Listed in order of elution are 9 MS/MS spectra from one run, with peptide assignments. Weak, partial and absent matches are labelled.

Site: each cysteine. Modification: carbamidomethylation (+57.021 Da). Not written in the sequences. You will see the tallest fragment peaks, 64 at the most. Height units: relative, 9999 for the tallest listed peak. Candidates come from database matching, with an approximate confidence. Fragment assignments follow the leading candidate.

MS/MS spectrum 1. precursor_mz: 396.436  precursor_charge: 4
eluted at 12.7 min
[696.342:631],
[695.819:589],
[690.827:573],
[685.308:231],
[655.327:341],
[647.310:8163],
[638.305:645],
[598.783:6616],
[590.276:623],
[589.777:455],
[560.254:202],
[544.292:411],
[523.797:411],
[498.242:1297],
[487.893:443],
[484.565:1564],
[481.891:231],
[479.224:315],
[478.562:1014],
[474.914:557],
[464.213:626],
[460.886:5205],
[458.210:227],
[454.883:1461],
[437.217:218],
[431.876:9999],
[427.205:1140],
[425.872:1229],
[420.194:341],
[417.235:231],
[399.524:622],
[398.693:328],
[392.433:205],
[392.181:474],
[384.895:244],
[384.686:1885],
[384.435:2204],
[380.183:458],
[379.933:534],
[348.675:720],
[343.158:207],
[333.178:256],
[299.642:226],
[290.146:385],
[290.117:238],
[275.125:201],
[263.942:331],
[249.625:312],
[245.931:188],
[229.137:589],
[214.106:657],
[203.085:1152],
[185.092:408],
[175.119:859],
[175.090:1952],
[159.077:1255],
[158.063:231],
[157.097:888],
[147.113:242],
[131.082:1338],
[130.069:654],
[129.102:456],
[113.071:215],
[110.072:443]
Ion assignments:
mz,ion
175.119,y1 +R
290.146,y2 +D
427.205,y3 +H
214.106,y3²⁺
498.242,y4 +A
249.625,y4²⁺
696.342,y6 +PT
348.675,y6²⁺
598.783,y10²⁺
399.524,y10³⁺
647.310,y11²⁺ +P
431.876,y11³⁺
690.827,y12²⁺ +S
460.886,y12³⁺
484.565,y13³⁺ +A
203.085,b2 +MA
290.117,b3 +S
589.777,y10-H2O²⁺
590.276,y10-NH3²⁺
638.305,y11-H2O²⁺
175.090,a2
392.181,p-NH3⁴⁺
131.082,internal AS-CO
157.097,internal SP-CO
159.077,internal AS
185.092,internal SP
110.072,H immonium
392.433,p-NH3⁴⁺+i
Top hit: MASPPRCSPTAHDR
Est. probability: 99%
Chemical formula: C63H103N23O21S2
Precursor neutral mass: 1581.715 Da

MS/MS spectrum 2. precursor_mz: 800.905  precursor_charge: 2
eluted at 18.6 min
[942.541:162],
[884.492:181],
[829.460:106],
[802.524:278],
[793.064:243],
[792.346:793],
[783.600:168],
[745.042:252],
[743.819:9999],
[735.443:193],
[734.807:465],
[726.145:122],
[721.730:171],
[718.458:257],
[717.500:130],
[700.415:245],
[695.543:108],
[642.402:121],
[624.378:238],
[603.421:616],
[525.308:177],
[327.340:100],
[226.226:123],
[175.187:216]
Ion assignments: no assignments
Top hit: DPQTTVIENGRSQR
Est. probability: 60%
Precursor neutral mass: 1599.795 Da

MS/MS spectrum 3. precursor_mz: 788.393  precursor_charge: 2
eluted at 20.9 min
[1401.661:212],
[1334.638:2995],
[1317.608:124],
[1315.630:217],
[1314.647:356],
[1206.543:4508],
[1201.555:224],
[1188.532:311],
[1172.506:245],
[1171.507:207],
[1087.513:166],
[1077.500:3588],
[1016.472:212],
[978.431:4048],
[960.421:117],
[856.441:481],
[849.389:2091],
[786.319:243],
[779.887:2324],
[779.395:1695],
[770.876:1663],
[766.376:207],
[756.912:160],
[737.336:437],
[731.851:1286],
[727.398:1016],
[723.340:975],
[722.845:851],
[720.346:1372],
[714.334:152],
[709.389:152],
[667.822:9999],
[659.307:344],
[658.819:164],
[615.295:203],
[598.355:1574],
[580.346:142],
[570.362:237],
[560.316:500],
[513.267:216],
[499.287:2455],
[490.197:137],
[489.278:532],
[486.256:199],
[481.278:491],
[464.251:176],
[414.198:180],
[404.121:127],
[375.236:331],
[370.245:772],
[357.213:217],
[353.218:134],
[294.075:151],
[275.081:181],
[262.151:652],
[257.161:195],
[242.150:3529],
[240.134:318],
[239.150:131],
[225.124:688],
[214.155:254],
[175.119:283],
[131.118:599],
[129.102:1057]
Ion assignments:
mz,ion
175.119,y1 +R
262.151,y2 +S
375.236,y3 +L
489.278,y4 +N
560.316,y5 +A
720.346,y6 +C
849.389,y7 +E
978.431,y8 +E
1077.500,y9 +V
1206.543,y10 +E
1334.638,y11 +K
667.822,y11²⁺
731.851,y12²⁺ +Q
242.150,b2 +LQ
370.245,b3 +K
499.287,b4 +E
598.355,b5 +V
727.398,b6 +E
856.441,b7 +E
1016.472,b8 +C
1087.513,b9 +A
1201.555,b10 +N
1314.647,b11 +L
1401.661,b12 +S
960.421,y8-H2O
1188.532,y10-H2O
1317.608,y11-NH3
658.819,y11-H2O²⁺
659.307,y11-NH3²⁺
722.845,y12-H2O²⁺
723.340,y12-NH3²⁺
225.124,b2-NH3
353.218,b3-NH3
481.278,b4-H2O
580.346,b5-H2O
709.389,b6-H2O
214.155,a2
570.362,a5
779.395,p-H2O²⁺
779.887,p-NH3²⁺
257.161,internal QK
357.213,internal KEV
486.256,internal KEVE
Top hit: LQKEVEECANLSR
Est. probability: 99%
Chemical formula: C64H110N20O24S
Precursor neutral mass: 1574.771 Da

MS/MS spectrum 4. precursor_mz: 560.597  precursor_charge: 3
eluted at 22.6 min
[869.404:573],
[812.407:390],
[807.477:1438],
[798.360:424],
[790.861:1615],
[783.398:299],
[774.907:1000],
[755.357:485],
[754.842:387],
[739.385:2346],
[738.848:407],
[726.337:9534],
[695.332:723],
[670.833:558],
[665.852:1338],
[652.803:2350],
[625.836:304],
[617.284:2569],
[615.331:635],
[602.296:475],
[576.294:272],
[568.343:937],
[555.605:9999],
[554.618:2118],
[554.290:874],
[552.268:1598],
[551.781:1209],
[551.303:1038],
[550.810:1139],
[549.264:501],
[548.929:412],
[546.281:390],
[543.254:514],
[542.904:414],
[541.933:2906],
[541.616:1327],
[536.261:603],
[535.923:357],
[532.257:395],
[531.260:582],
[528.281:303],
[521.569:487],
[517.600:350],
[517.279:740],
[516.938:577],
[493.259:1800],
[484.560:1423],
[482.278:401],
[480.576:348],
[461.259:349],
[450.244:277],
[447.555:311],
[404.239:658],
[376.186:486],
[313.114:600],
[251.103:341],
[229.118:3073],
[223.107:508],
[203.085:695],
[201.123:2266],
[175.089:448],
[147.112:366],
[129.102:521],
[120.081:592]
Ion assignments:
mz,ion
531.260,y8²⁺
617.284,y10²⁺ +GD
652.803,y11²⁺ +A
726.337,y12²⁺ +F
484.560,y12³⁺
790.861,y13²⁺ +E
229.118,b2 +VE
376.186,b3 +F
201.123,a2
120.081,F immonium
Top hit: VEFAGDVHDRYESR
Est. probability: 90%
Chemical formula: C72H106N22O25
Precursor neutral mass: 1678.769 Da

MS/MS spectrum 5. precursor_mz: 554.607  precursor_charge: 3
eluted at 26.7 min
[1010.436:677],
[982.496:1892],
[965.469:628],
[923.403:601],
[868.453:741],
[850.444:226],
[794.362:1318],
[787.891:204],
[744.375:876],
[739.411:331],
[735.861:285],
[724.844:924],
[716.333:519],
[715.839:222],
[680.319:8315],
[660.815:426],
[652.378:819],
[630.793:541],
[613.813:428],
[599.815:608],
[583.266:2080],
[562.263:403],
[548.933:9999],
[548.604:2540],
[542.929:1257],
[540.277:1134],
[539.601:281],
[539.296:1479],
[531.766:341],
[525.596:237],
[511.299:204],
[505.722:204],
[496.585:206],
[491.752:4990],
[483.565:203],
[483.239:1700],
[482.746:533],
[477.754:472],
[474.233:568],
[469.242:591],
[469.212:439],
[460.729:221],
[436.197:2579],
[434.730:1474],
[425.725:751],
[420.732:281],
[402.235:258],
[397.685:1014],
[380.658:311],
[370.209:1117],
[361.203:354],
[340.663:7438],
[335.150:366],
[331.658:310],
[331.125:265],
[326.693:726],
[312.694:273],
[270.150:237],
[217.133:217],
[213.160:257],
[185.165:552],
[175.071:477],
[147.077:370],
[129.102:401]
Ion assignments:
mz,ion
335.150,y2 +CR
436.197,y3 +T
583.266,y4 +F
680.319,y5 +P
340.663,y5²⁺
794.362,y6 +N
397.685,y6²⁺
923.403,y7 +E
1010.436,y8 +S
505.722,y8²⁺
562.263,y9²⁺ +L
630.793,y10²⁺ +H
744.375,y12²⁺ +KV
496.585,y12³⁺
787.891,y13²⁺ +S
525.596,y13³⁺
175.071,b2 +SS
402.235,b4 +KV
539.296,b5 +H
270.150,b5²⁺
652.378,b6 +L
326.693,b6²⁺
739.411,b7 +S
370.209,b7²⁺
868.453,b8 +E
434.730,b8²⁺
982.496,b9 +N
491.752,b9²⁺
540.277,b10²⁺ +P
613.813,b11²⁺ +F
331.658,y5-H2O²⁺
735.861,y12-NH3²⁺
361.203,b7-H2O²⁺
850.444,b8-H2O
425.725,b8-H2O²⁺
965.469,b9-NH3
482.746,b9-H2O²⁺
483.239,b9-NH3²⁺
531.766,b10-NH3²⁺
147.077,a2
511.299,a5
548.604,p-H2O³⁺
548.933,p-NH3³⁺
331.125,internal SEN
Top hit: SSKVHLSENPFTCR
Est. probability: 99%
Chemical formula: C70H112N22O23S
Precursor neutral mass: 1660.799 Da

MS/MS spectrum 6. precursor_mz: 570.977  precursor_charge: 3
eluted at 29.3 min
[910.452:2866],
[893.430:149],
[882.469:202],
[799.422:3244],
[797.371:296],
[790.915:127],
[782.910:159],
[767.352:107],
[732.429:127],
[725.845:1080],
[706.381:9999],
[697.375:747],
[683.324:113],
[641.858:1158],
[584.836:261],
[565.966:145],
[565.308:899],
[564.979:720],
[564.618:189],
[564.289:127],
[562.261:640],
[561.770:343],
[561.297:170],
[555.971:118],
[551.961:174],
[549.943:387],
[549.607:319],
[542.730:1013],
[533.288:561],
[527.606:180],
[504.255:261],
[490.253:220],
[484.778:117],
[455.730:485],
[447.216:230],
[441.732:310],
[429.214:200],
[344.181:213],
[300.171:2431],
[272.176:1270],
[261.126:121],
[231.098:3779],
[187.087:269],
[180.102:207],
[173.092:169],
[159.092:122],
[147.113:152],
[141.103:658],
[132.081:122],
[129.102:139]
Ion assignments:
mz,ion
147.113,y1 +K
732.429,y6
484.778,y8²⁺ +HV
584.836,y10²⁺ +SL
641.858,y11²⁺ +N
706.381,y12²⁺ +E
799.422,y13²⁺ +W
300.171,b2 +LW
429.214,b3 +E
490.253,b8²⁺
782.910,b13²⁺
129.102,y1-H2O
697.375,y12-H2O²⁺
790.915,y13-NH3²⁺
272.176,a2
564.979,p-H2O³⁺
565.308,p-NH3³⁺
159.092,W immonium
Top hit: LWENSLHVSKQLEK
Est. probability: 99%
Chemical formula: C77H123N21O23
Precursor neutral mass: 1709.909 Da

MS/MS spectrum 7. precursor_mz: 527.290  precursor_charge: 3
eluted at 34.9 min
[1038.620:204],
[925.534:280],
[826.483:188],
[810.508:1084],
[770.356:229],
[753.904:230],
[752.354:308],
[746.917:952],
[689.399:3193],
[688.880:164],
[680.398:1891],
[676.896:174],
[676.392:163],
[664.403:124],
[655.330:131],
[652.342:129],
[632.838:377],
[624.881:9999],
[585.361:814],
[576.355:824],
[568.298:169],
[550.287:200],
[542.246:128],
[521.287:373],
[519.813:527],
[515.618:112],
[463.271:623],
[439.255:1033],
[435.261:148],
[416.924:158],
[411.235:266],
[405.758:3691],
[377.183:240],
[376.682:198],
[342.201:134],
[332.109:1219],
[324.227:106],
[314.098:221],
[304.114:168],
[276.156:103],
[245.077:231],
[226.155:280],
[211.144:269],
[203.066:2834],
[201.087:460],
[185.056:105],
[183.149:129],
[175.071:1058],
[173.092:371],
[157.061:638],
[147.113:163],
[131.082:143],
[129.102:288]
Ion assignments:
mz,ion
147.113,y1 +K
276.156,y2 +E
585.361,y5 +PVL
810.508,y7 +PK
405.758,y7²⁺
925.534,y8 +D
463.271,y8²⁺
1038.620,y9 +I
519.813,y9²⁺
576.355,y10²⁺ +L
624.881,y11²⁺ +P
416.924,y11³⁺
689.399,y12²⁺ +E
746.917,y13²⁺ +D
203.066,b2 +SD
332.109,b3 +E
542.246,b5 +PL
655.330,b6 +I
770.356,b7 +D
129.102,y1-H2O
680.398,y12-H2O²⁺
185.056,b2-H2O
314.098,b3-H2O
175.071,a2
304.114,a3
521.287,p-H2O³⁺
183.149,internal PL-CO
211.144,internal PL
226.155,internal PK
245.077,internal DE
324.227,internal PLI
342.201,internal LID
439.255,internal PLID
664.403,internal PLIDPK
Top hit: SDEPLIDPKPVLEK
Est. probability: 99%
Chemical formula: C71H118N16O24
Precursor neutral mass: 1578.848 Da

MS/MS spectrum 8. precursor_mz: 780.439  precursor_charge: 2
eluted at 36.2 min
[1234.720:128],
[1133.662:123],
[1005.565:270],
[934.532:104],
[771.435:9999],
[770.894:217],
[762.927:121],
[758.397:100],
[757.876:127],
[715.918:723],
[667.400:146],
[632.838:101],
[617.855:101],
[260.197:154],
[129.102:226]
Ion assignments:
mz,ion
260.197,y2 +IK
934.532,y8
1005.565,y9 +A
1133.662,y10 +K
1234.720,y11 +T
617.855,y11²⁺
667.400,y12²⁺ +V
715.918,y13²⁺ +P
129.102,y1-H2O
771.435,p-H2O²⁺
Top hit: EPVTKAEMLTTVIK
Est. probability: 99%
Chemical formula: C69H122N16O22S
Precursor neutral mass: 1558.863 Da

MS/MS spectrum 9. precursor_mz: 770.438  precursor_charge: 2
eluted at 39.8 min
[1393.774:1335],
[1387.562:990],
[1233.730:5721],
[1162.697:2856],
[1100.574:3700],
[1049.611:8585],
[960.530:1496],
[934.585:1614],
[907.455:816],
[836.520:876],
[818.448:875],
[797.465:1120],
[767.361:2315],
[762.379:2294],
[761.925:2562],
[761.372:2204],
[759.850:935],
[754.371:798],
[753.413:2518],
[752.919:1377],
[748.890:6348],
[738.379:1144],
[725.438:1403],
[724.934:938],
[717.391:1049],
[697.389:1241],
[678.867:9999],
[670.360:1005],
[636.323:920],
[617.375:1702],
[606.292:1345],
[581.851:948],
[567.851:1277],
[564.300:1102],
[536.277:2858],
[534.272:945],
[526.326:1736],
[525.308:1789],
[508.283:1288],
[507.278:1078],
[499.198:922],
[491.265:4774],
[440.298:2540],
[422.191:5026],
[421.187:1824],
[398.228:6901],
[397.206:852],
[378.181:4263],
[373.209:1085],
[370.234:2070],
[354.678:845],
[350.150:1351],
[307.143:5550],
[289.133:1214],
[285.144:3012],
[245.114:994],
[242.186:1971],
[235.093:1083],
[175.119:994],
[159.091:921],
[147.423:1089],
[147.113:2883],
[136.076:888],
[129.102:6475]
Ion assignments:
mz,ion
147.113,y1 +K
307.143,y2 +C
378.181,y3 +A
491.265,y4 +I
606.292,y5 +D
818.448,y7 +LV
1100.574,y10 +PGQ
440.298,b4
934.585,b9
1049.611,b10 +D
525.308,b10²⁺
1162.697,b11 +I
581.851,b11²⁺
1233.730,b12 +A
617.375,b12²⁺
1393.774,b13 +C
697.389,b13²⁺
129.102,y1-H2O
289.133,y2-H2O
761.925,p-NH3²⁺
Top hit: LRGLPGQLVDIACK
Est. probability: 99%
Chemical formula: C67H118N20O19S
Precursor neutral mass: 1538.861 Da

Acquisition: Sample conditions: run type: standard. Fragmentation was carried out by HCD. These are synthetic peptides, not a digest.